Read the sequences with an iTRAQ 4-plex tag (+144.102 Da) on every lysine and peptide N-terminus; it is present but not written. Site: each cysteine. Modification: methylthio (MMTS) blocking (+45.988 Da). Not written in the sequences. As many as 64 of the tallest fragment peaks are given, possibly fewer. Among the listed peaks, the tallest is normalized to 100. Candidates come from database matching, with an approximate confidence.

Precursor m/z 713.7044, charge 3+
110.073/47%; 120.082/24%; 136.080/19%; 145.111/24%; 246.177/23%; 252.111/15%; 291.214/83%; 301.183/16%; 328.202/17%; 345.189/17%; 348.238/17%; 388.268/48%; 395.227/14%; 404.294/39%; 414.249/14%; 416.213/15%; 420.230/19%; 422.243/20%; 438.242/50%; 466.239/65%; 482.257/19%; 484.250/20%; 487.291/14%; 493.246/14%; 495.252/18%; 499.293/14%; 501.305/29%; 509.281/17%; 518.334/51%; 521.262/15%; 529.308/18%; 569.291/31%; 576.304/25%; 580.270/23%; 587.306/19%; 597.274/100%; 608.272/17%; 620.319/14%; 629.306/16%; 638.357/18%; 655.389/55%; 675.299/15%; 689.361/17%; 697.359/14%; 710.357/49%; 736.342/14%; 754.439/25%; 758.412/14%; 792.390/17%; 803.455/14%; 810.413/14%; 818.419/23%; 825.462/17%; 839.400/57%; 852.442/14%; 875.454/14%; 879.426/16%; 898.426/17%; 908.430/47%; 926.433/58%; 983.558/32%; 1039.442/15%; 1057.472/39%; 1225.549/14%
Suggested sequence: TGYMIESMVSAAVHNIK (99%)
Modifications: only the fixed ones
Formula: C88[13C]6H155N23[15N]2O27S2
Theoretical neutral mass: 2138.1108 Da
Precursor mass error: -9.1 ppm
Matched intensity: 51%
Protein: Sulfide-quinone reductase (AFE_1792, B7JBP8)
Residues: 321-337
Organism: Acidithiobacillus ferrooxidans
Precursor neutral mass: 2138.091 Da
Residues the ladder does not order: T1-Y3, S10-V13
Assignments:
immonium H	110.07
y1	291.21
y4^2+	328.20
y2	404.29
a3	438.24
b3	466.24
y3-NH3	501.31
y3	518.33
b4	597.27
y4-NH3	638.36
y4	655.39
b5	710.36
b6	839.40
b7-H2O	908.43
b7	926.43
y8	983.56
b8-H2O	1039.44
b8	1057.47
b10-H2O	1225.55

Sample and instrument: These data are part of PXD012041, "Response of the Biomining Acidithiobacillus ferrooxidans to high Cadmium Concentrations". The sample was sourced from Acidithiobacillus ferrooxidans ATCC 53993. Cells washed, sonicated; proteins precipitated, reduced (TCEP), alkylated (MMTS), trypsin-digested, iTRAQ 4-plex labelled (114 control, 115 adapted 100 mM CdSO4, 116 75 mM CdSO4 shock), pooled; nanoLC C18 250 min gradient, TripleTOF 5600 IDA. The sample: strain: ATCC 53993; material: cells; itraq mix: control (114), adapted to 100 mM CdSO4 (115), 60 min shock in 75 mM CdSO4 (116). Digested with trypsin. Which instrument? TripleTOF 5600.